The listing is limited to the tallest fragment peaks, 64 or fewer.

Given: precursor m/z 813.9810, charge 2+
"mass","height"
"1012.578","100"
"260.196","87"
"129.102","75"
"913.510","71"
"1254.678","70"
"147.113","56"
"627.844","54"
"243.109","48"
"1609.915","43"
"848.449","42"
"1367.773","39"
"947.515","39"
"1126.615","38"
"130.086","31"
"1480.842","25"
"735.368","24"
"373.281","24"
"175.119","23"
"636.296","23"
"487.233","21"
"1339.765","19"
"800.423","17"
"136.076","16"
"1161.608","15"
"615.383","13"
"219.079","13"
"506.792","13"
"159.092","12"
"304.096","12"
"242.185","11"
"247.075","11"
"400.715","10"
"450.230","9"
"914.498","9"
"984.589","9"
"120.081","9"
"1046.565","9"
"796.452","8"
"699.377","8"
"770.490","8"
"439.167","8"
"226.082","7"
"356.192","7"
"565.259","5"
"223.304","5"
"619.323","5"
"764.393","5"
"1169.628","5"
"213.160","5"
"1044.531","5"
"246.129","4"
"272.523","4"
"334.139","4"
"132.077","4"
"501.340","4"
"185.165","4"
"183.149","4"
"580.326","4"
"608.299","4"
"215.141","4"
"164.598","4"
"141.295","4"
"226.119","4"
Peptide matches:
  REVSLNTLVNQILK - 0.99
Modifications: none
Intensity explained: 66%
Backbone bonds with an ion: 8 of 13
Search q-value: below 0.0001
Taxon: Nitrososphaera viennensis
Measured neutral mass: 1625.947 Da
Order taken from the database: R1-N6
Identified fragments:
- 129.102: y(1)-H2O
- 130.086: y(1)-NH3
- 147.113: y(1)
- 185.165: int LV-CO
- 213.160: int LV
- 215.141: int TL
- 242.185: y(2)-H2O
- 243.109: int NQ
- 260.196: y(2)
- 356.192: int NQI
- 373.281: y(3)
- 400.715: b(7)++
- 501.340: y(4)
- 506.792: b(9)++
- 615.383: y(5)
- 627.844: b(11)++
- 699.377: b(6)
- 800.423: b(7)
- 913.510: b(8)
- 984.589: a(9)
- 1012.578: b(9)
- 1126.615: b(10)
- 1254.678: b(11)
- 1339.765: a(12)
- 1367.773: b(12)
- 1480.842: b(13)

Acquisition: The biological source of the sample is Nitrososphaera viennensis EN76. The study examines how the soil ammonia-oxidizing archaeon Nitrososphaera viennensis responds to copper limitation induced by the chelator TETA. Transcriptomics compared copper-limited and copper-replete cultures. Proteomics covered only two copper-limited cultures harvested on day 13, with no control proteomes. Sample conditions: strain: EN76; material: cells; treatment: copper limitation (TETA chelator); time: 13 days; extract: TRIzol protein extract. enzyme=trypsin. Recorded on Q Exactive Plus. Peaks come from MaxQuant's processed lists, in which most multiply charged fragments are given as 1+.